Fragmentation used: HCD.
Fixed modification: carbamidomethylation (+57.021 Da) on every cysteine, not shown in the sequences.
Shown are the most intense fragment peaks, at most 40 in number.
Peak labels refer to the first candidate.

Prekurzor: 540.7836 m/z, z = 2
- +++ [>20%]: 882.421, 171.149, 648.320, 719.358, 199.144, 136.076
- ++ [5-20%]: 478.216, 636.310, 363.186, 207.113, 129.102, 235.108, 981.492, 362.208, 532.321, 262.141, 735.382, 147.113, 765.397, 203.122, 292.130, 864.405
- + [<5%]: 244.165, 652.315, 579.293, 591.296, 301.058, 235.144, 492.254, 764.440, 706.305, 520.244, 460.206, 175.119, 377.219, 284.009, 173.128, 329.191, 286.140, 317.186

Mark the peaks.
y1 +K	147.113
y2 +D	262.141
y3 +T	363.186
y4 +D	478.216
y5 +I	591.296
y6 +G	648.320
y7 +A	719.358
y8 +Y	882.421
y9 +V	981.492
b2 +VV	199.144
b3 +Y	362.208
y1-H2O	129.102
y4-H2O	460.206
y8-H2O	864.405
a2	171.149
int YA-CO	207.113
int YA	235.108
int GID	286.140
int YAG	292.130
Imm-Y	136.076

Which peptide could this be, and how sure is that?
VVYAGIDTDK
Match probability: 0.99
Alternative assignments: none